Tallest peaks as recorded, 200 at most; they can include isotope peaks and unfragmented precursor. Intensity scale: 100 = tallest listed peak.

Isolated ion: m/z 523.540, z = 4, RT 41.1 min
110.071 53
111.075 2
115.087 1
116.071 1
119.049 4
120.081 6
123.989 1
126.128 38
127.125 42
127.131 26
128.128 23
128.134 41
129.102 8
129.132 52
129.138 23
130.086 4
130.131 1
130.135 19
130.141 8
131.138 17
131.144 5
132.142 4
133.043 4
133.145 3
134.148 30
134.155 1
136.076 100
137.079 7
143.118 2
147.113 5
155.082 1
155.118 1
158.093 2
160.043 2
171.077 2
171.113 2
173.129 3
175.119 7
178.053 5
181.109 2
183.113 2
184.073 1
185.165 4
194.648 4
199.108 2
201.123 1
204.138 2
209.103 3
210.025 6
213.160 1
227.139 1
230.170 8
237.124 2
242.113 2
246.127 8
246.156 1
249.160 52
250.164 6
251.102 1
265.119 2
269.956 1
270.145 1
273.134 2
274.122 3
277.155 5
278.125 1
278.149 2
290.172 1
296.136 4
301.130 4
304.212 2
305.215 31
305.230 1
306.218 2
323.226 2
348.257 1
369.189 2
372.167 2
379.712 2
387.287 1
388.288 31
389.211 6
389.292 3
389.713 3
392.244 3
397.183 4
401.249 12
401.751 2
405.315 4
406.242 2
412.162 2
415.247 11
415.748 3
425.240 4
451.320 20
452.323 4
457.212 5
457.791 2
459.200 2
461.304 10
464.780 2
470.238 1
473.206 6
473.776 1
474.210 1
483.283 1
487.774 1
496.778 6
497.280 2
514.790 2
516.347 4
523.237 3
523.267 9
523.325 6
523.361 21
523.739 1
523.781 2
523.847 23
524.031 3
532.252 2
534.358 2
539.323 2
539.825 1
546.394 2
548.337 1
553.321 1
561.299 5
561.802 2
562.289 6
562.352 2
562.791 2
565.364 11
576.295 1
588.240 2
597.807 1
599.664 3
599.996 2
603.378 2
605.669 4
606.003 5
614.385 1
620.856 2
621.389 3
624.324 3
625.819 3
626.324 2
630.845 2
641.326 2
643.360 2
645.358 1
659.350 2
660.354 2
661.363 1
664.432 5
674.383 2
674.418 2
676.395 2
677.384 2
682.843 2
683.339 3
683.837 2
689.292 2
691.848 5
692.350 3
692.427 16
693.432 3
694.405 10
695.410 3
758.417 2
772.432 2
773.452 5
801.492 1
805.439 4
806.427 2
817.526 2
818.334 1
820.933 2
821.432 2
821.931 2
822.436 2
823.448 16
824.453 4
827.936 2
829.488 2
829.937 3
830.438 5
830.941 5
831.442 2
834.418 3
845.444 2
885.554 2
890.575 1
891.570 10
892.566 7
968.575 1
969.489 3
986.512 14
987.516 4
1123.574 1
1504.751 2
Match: YIK(+304.21)TSAHYEENK(+304.21), very high, 99%
Chemical formula: C82[13C]14H149N19[15N]4O28; Residues whose order the peaks leave open: none
Fragment annotation: 451.320 = y1, 565.364 = y2, 694.405 = y3, 823.448 = y4, 986.512 = y5, 1123.574 = y6, 562.289 = y6(2+), 597.807 = y7(2+), 641.326 = y8(2+), 691.848 = y9(2+), 605.669 = y10(3+), 643.360 = y11(3+), 277.155 = b2, 968.575 = b6, 553.321 = b7(2+), 548.337 = y2-NH3, 676.395 = y3-H2O, 677.384 = y3-NH3, 805.439 = y4-H2O, 806.427 = y4-NH3, 969.489 = y5-NH3, 682.843 = y9-H2O(2+), 683.339 = y9-NH3(2+), 692.427 = b3-NH3, 249.160 = a2, 181.109 = internal-AH-CO, 209.103 = internal-AH, 273.134 = internal-HY-CO, 278.125 = internal-SAH-H2O, 296.136 = internal-SAH, 301.130 = internal-HY, 372.167 = internal-AHY, 397.183 = internal-TSAH, 459.200 = internal-SAHY, 516.347 = internal-K(+304.21)T-H2O, 534.358 = internal-K(+304.21)T, 546.394 = internal-IK(+304.21), 603.378 = internal-K(+304.21)TS-H2O, 621.389 = internal-K(+304.21)TS, 110.071 = immonium H, 136.076 = immonium Y, 305.215 = tag ion, 126.128 = reporter, 127.125 = reporter, 127.131 = reporter, 128.128 = reporter, 128.134 = reporter, 129.132 = reporter, 129.138 = reporter, 130.131 = reporter, 130.135 = reporter, 130.141 = reporter, 131.138 = reporter, 131.144 = reporter, 132.142 = reporter, 133.145 = reporter, 134.148 = reporter, 134.155 = reporter, 111.075 = immonium H iso1, 137.079 = immonium Y iso1, 250.164 = a2 iso1, 306.218 = tag ion iso1, 452.323 = y1 iso1, 562.791 = y6(2+) iso1, 606.003 = y10(3+) iso1, 683.837 = y9-NH3(2+) iso1, 692.350 = y9(2+) iso1, 693.432 = b3-NH3 iso1, 695.410 = y3 iso1, 824.453 = y4 iso1, 987.516 = y5 iso1

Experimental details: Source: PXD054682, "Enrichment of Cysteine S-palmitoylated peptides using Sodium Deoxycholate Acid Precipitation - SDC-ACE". The study's record names Acyrthosiphon pisum and Mus musculus. The sample: material: tissue membrane protein fraction (pooled TMT mix of six tissues); tmt channels: kidney, heart, brain, liver, brown adipose tissue, white adipose tissue (2 replicates each), tissue mixture; extract: SDC-ACE enriched de-palmitoylated peptides; method: TMTpro labelling, high pH RP fractionation, Orbitrap Exploris 480, HCD; fraction: high pH fraction 04. Protein digestion was performed with trypsin. Fragmentation by HCD.